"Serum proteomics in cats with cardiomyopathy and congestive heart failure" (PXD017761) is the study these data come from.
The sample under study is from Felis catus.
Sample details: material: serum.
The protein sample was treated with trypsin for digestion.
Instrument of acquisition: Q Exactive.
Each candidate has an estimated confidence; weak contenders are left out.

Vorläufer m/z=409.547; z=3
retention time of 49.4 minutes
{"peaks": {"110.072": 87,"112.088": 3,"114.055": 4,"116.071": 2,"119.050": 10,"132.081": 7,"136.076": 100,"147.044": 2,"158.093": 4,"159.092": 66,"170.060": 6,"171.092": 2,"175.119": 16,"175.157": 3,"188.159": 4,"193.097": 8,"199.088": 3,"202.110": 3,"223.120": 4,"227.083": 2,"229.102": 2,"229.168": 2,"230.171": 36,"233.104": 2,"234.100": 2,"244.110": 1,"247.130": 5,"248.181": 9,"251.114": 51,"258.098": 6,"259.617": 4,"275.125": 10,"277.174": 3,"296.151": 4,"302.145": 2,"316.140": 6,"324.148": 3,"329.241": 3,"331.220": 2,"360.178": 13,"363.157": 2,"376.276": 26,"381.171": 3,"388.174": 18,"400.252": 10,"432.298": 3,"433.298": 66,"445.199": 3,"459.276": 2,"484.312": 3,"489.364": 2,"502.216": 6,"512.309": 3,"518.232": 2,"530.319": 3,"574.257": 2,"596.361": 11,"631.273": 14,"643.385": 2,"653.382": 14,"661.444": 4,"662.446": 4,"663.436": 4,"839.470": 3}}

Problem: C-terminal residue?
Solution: Residue: lysine (K).

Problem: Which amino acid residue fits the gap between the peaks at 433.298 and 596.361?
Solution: Measured gap 163.063 versus residue mass 163.063: a match to tyrosine (Y).

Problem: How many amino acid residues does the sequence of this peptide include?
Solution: 8 residues long.

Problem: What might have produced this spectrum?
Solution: (+42.01)-AHHWGYGK(+229.16)
Est. probability: 99%
Also possible: n/a

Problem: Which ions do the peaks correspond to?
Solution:
immonium H	110.072
b1	114.055
immonium Y	136.076
immonium W	159.092
a2	223.120
whole tag	230.171
b2-H2O	233.104
int WG	244.110
int HH-CO	247.130
b2	251.114
int HH	275.125
int HW-CO	296.151
b5++	316.140
int HW	324.148
a3	360.178
y1	376.276
b3	388.174
y2	433.298
b4	574.257
y3	596.361
b5	631.273
y4	653.382
y5	839.470

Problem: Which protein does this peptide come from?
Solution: Carbonic anhydrase (CA2, A0ABI7XXV4), residues 2 to 9.

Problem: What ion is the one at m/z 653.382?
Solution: m/z 653.382 is identified as y4, representing the last 4 residues (GYGK), charge 1+.